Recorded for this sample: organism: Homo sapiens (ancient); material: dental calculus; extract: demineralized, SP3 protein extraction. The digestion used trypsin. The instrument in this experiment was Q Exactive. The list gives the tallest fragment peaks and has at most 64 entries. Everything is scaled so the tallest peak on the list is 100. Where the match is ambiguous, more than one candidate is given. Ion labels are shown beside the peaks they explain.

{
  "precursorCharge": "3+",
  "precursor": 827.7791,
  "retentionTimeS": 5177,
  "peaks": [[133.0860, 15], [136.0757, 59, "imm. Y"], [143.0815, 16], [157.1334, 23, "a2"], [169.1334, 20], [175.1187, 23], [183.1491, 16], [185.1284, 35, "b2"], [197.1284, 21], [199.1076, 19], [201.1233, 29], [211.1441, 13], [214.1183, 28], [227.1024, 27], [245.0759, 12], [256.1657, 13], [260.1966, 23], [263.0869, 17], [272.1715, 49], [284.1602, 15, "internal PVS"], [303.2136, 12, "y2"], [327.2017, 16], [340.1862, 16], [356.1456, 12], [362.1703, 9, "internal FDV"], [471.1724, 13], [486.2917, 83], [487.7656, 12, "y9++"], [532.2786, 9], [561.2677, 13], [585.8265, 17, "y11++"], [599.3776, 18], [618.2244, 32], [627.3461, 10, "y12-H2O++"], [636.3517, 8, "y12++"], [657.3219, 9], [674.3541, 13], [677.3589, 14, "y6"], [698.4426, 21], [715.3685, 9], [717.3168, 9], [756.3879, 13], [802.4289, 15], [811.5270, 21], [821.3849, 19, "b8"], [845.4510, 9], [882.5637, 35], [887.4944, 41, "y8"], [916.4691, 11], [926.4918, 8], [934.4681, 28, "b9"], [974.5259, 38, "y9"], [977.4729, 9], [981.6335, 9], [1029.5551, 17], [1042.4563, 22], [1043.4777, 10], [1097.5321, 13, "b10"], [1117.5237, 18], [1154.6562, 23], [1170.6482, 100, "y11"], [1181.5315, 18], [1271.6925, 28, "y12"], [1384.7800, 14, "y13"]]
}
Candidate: IASMGFDVLYLTPVSPIGTTN(+0.98)RK
Confidence in the match: 85%
Other candidates: something unlisted, 15%
Formula: C112H181N27O34S
Monoisotopic mass: 2480.2985 Da
Error: +6.8 ppm
Backbone bonds with an ion: 10 of 22
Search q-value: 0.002
Observed mass: 2480.315 Da